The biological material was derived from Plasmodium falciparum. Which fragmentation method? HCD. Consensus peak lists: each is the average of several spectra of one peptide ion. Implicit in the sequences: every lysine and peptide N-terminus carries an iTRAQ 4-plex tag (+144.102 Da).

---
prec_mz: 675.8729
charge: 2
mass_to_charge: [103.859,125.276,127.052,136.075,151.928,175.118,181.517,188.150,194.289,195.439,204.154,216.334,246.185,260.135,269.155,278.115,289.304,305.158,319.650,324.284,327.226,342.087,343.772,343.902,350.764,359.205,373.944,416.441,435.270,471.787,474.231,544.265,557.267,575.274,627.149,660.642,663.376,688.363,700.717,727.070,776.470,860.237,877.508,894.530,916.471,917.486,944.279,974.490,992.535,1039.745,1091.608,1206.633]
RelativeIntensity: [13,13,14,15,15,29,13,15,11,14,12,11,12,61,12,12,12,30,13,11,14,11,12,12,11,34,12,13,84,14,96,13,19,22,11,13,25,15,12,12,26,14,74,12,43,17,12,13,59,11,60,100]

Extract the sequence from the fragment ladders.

A neutral mass of 1349.731 Da follows from the precursor at m/z 675.8729 with charge 2+.

y ions, from the C-terminus, starting at water plus a proton (19.018):
y1 175.118: +156.100 = R
y3 435.270: +260.152 = a gap that could be F + L/I
y5 663.376: +228.106 = a gap that could be D + L/I, or E + V, or M + P
y6 776.470: +113.094 = L/I
y7 877.508: +101.038 = T
y8 992.535: +115.027 = D
y9 1091.608: +99.073 = V
Between the last y ion and the whole peptide (MH+): 259.13 = D with the terminal +144.10

b ladder, starting at 1.007 for a proton, read from the N-terminus:
b1 260.135: +259.128 = D with the terminal +144.10
b2 359.205: +99.070 = V
b3 474.231: +115.026 = D
b4 575.274: +101.043 = T
b5 688.363: +113.089 = L/I
b7 916.471: +228.108 = a gap that could be D + L/I, or E + V, or M + P
Last b ion to MH+ minus water: 416.26 = a stretch of undetermined residues

Together the steps give DVDTL[228.108 Da][260.152 Da]R, with each open stretch written as its mass. Leu and Ile weigh the same, so both are written L.

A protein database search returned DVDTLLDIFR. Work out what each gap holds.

LD accounts for the 228.108 gap (calc. 228.111).
IF accounts for the 260.152 gap (calc. 260.152).
Its calculated mass is 1349.731 Da, and the precursor gives 1349.731.

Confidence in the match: almost certain
Assignments: y_1 = 175.118, y_3 = 435.270, y_5 = 663.376, y_6 = 776.470, y_7 = 877.508, y_8 = 992.535, y_9 = 1091.608, b_1 = 260.135, b_2 = 359.205, b_3 = 474.231, b_4 = 575.274, b_5 = 688.363, b_7 = 916.471, y_2-NH3 = 305.158, b_4-H2O = 557.267, b_7 isotope = 917.486